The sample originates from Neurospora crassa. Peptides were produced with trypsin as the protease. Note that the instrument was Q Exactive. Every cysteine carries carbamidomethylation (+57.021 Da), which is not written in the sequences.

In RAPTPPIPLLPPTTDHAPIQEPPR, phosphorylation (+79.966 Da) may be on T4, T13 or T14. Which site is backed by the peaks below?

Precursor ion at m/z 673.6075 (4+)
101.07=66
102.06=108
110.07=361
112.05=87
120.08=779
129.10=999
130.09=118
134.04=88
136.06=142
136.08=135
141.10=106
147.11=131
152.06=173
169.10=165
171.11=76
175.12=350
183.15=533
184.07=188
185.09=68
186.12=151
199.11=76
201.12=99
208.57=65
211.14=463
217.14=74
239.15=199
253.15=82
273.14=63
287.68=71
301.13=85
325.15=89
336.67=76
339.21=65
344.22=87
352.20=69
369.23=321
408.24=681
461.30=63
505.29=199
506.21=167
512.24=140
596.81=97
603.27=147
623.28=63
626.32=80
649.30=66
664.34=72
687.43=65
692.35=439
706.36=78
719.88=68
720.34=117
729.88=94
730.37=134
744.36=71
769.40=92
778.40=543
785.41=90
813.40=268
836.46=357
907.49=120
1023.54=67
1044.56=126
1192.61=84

Modified at T4: RAPT(ph)PPIPLLPPTTDHAPIQEPPR. Checked against b4 at 506.21, y14++ at 778.40 and b7 at 813.40: T4 fits, no fit for T13. Localization to T4 is in line with b4 at 506.21, y14++ at 778.40 and b7 at 813.40; localization to T14 is not.

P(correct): 0.99
Matched peaks:
101.07	immonium Q
102.06	immonium E
110.07	immonium H
175.12	y1
253.15	b5-H3PO4++
352.20	y3-NH3
369.23	y3
408.24	b4-H3PO4
505.29	b5-H3PO4
506.21	b4
512.24	internal PPTTD
603.27	b5
623.28	internal PTTDHA
729.88	y13++
769.40	y14-H2O++
778.40	y14++
785.41	a7
813.40	b7
836.46	y7
1023.54	b9
1044.56	y9